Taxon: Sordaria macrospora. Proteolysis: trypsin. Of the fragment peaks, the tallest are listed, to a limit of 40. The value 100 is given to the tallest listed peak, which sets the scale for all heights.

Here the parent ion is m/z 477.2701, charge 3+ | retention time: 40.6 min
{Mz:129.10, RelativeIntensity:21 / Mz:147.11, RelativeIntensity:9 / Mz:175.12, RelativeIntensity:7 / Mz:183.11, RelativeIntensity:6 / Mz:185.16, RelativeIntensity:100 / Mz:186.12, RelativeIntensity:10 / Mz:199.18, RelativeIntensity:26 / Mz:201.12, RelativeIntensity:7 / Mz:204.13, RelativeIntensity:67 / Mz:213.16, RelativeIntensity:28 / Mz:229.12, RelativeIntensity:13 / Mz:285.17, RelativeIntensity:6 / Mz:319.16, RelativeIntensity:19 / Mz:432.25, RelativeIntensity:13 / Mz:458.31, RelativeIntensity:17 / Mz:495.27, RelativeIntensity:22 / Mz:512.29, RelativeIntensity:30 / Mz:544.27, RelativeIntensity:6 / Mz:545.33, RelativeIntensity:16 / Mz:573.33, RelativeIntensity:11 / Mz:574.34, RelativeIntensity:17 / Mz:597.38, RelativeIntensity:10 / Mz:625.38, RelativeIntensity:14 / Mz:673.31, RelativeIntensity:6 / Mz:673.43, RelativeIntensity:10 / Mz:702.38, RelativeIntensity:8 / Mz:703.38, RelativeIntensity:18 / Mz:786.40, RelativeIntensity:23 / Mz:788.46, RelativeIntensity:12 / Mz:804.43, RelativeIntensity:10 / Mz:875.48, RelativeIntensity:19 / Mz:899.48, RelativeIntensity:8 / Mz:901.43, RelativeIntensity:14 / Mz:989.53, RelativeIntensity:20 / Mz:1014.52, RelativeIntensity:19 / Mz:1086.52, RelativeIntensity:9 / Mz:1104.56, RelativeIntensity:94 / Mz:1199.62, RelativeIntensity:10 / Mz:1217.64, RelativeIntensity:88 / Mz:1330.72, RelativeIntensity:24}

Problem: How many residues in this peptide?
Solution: The peptide has 13 residues.

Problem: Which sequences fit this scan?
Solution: VLIDNSDKLLDGK
Match confidence: 99%

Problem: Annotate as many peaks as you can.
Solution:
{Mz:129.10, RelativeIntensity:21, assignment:y1-18 / Mz:147.11, RelativeIntensity:9, assignment:y1 / Mz:175.12, RelativeIntensity:7, assignment:none / Mz:183.11, RelativeIntensity:6, assignment:none / Mz:185.16, RelativeIntensity:100, assignment:a2 / Mz:186.12, RelativeIntensity:10, assignment:y2-18 / Mz:199.18, RelativeIntensity:26, assignment:none / Mz:201.12, RelativeIntensity:7, assignment:internal ID-28 / Mz:204.13, RelativeIntensity:67, assignment:y2 / Mz:213.16, RelativeIntensity:28, assignment:b2 / Mz:229.12, RelativeIntensity:13, assignment:internal ID / Mz:285.17, RelativeIntensity:6, assignment:none / Mz:319.16, RelativeIntensity:19, assignment:y3 / Mz:432.25, RelativeIntensity:13, assignment:y4 / Mz:458.31, RelativeIntensity:17, assignment:none / Mz:495.27, RelativeIntensity:22, assignment:y9^2+ / Mz:512.29, RelativeIntensity:30, assignment:none / Mz:544.27, RelativeIntensity:6, assignment:y10-17^2+ / Mz:545.33, RelativeIntensity:16, assignment:y5 / Mz:573.33, RelativeIntensity:11, assignment:none / Mz:574.34, RelativeIntensity:17, assignment:none / Mz:597.38, RelativeIntensity:10, assignment:none / Mz:625.38, RelativeIntensity:14, assignment:none / Mz:673.31, RelativeIntensity:6, assignment:none / Mz:673.43, RelativeIntensity:10, assignment:y6 / Mz:702.38, RelativeIntensity:8, assignment:none / Mz:703.38, RelativeIntensity:18, assignment:none / Mz:786.40, RelativeIntensity:23, assignment:none / Mz:788.46, RelativeIntensity:12, assignment:y7 / Mz:804.43, RelativeIntensity:10, assignment:none / Mz:875.48, RelativeIntensity:19, assignment:y8 / Mz:899.48, RelativeIntensity:8, assignment:none / Mz:901.43, RelativeIntensity:14, assignment:none / Mz:989.53, RelativeIntensity:20, assignment:y9 / Mz:1014.52, RelativeIntensity:19, assignment:none / Mz:1086.52, RelativeIntensity:9, assignment:none / Mz:1104.56, RelativeIntensity:94, assignment:y10 / Mz:1199.62, RelativeIntensity:10, assignment:y11-18 / Mz:1217.64, RelativeIntensity:88, assignment:y11 / Mz:1330.72, RelativeIntensity:24, assignment:y12}
Looks chimeric with: RQLNLTEDGLLR, charge 3, m/z 476.60; its peaks: 175.12 [y1], 285.17 [b2], 458.31 [y4], 512.29 [b4], 573.33 [y5], 625.38 [b5], 702.38 [y6]